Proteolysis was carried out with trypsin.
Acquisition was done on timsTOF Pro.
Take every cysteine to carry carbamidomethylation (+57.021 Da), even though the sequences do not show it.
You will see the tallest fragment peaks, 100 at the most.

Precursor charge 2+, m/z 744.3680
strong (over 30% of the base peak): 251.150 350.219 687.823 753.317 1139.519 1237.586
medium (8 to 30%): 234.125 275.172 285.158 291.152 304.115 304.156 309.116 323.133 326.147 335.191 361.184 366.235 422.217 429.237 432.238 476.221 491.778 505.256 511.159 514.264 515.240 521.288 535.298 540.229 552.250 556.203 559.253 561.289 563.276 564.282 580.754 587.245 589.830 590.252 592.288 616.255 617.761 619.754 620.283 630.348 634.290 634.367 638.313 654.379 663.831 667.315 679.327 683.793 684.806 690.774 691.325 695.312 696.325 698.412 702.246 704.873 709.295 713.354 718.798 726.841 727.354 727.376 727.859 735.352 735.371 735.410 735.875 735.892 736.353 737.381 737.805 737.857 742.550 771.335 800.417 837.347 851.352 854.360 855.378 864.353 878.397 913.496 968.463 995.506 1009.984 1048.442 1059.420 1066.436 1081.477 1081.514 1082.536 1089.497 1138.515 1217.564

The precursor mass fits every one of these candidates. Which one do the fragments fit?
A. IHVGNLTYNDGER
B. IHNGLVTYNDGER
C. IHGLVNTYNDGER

IHVGNLTYNDGER, candidate A.

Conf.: 99%
Peaks accounted for:
687.823,y12++
350.219,b3
1237.586,y11
753.317,y6
251.150,b2
1138.515,y10
590.252,y5
361.184,y3
735.352,prec-H2O++
521.288,b5
735.410,b7
634.367,b6
285.158,int. GNL
304.156,y2
564.282,b10++
854.360,y7
995.506,b9-NH3
837.347,y7-NH3
1081.477,y9